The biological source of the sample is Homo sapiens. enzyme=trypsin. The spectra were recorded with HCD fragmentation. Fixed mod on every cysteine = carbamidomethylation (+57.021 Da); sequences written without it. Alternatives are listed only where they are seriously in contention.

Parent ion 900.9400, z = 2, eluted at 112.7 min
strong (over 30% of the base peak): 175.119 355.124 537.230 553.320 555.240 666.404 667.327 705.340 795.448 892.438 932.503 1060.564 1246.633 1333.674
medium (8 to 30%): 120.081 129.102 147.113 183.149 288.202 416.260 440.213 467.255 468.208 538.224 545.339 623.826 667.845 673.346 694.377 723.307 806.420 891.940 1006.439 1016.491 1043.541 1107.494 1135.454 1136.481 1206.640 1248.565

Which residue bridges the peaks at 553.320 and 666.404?
Gap: 113.084 | Match: leucine or isoleucine (L/I) | Residue mass: 113.084

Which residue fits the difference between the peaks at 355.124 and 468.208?
Delta = 113.084; match: leucine or isoleucine (L/I) (residue mass 113.084).

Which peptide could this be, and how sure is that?
1) (pyro)-QENLSWQHELHQLR - 99%

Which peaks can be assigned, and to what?
175.119 → y1
288.202 → y2
355.124 → b3
416.260 → y3
440.213 → a4
468.208 → b4
537.230 → b5-H2O
553.320 → y4
555.240 → b5
623.826 → y9 2+
666.404 → y5
723.307 → b6-H2O
795.448 → y6
891.940 → parent-H2O 2+
892.438 → parent-H2O 2+ iso1
932.503 → y7
1006.439 → b8
1043.541 → y8-NH3
1060.564 → y8
1246.633 → y9
1248.565 → b10
1333.674 → y10

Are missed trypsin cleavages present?
No missed sites.

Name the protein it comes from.
Golgin subfamily B member 1 (GOLGB1, Q14789), residues 2940 to 2953.

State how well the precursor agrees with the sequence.
Against the calculated m/z of 900.9424, the error is -2.7 ppm.

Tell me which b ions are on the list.
b3, b4, b5, b8 and b10.